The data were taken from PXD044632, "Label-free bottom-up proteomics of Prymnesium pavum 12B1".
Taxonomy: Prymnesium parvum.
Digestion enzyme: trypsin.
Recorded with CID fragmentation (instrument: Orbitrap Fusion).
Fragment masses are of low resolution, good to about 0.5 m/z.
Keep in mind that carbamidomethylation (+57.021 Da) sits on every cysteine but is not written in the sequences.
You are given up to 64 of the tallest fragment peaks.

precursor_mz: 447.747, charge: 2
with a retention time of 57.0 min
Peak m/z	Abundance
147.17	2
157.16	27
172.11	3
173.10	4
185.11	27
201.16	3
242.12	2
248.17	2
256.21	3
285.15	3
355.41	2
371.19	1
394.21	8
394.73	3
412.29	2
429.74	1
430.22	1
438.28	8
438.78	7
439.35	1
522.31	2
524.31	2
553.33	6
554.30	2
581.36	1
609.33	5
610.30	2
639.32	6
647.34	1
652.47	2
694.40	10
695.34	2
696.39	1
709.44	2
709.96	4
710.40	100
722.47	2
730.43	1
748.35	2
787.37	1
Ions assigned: a2 at 157.16, b2 at 185.11, y2 at 248.17, b3 at 256.21, b4 at 371.19, precursor-H2O²⁺ at 438.28, y5 at 639.32, b6 at 647.34, y6 at 710.40, b7 at 748.35
Shortlist:
1. AIADYITK	99%
Mods: none | Chemical formula: C41H67N9O13 | Theoretical neutral mass: 893.4858 Da | Share of listed intensity explained: 67% | Bond coverage: 5 of 7 | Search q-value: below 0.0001 | Precursor neutral mass: 893.479 Da